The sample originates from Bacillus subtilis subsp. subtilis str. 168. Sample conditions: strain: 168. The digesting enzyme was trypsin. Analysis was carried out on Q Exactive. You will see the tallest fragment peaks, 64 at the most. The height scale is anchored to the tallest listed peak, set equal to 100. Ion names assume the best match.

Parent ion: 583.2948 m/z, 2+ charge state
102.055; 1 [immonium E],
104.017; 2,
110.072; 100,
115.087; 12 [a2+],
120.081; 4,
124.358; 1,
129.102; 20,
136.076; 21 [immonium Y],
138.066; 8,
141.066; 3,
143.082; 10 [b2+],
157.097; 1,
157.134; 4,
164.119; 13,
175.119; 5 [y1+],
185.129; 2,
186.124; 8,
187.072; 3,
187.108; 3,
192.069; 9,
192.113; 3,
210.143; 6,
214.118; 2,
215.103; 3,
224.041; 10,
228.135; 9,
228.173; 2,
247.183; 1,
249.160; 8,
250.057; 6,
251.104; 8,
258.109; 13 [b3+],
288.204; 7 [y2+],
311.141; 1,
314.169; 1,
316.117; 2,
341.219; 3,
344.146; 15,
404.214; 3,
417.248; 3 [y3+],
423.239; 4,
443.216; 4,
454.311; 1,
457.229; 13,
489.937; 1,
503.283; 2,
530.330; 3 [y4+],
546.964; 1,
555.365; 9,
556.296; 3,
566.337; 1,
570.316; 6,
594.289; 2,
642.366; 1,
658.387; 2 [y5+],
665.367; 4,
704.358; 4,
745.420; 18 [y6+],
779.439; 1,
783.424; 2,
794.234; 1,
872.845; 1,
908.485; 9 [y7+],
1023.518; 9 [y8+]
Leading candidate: AADYSQIELR (99%)
Chemical formula: C50H80N14O18
Mass error: -2.1 ppm
Explained intensity: 26%
Bond coverage: 8 of 9
Protein match: DNA polymerase I (polA, O34996)
Residues: 655-664
Observed mass: 1164.575 Da
Cleavage: one end was not made by the enzyme
Residues the ladder does not order: none